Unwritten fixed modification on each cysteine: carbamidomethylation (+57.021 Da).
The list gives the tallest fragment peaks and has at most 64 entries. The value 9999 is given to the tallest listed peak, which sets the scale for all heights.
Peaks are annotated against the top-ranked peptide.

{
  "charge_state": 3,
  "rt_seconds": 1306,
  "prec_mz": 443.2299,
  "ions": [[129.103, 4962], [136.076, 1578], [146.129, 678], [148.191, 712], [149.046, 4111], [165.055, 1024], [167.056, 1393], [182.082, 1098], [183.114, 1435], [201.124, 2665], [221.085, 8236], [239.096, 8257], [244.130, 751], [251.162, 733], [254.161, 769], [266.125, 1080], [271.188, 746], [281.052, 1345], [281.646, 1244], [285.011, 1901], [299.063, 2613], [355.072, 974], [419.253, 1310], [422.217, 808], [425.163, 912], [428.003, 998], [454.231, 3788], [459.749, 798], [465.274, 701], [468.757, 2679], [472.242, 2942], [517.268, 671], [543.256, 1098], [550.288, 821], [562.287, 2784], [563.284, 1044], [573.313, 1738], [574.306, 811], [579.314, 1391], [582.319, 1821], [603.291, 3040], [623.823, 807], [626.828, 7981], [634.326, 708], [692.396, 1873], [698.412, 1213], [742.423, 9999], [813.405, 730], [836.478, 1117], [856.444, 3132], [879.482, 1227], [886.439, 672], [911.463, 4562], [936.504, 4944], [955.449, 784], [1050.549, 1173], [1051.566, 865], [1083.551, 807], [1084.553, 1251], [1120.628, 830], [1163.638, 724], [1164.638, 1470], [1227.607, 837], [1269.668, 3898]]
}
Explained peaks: 182.08 -> y1, 603.29 -> y5, 856.44 -> y7, 550.29 -> y9²⁺, 955.45 -> z8, 1083.55 -> z9, 472.24 -> b4, 517.27 -> b9²⁺, 742.42 -> c6, 879.48 -> c7, 936.50 -> c8, 468.76 -> c8²⁺, 1050.55 -> c9, 1163.64 -> c10, 582.32 -> c10²⁺, 1084.55 -> z9+H, 454.23 -> b4-H2O, 201.12 -> a2, 422.22 -> int(HGNL), 562.29 -> int(PRHGN), 136.08 -> imm Y
First choice: EVKDPRHGNLY
Estimated probability: 99%
Calculated mass: 1326.6680 Da
Matched intensity: 37%
Cleavages seen: 8 of 10
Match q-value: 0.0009
Measured neutral mass: 1326.668 Da
Stretches of unproven order: E1-V2, P5-R6

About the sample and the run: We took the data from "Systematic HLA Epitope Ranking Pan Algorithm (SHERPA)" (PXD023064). This one is from Homo sapiens. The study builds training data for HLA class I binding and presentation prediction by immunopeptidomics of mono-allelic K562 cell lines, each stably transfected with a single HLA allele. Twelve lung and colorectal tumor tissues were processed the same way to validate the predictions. Data were acquired on peptides that had not been treated with a protease. Instrument used: Orbitrap Fusion Lumos. Fragmentation used: EThcD.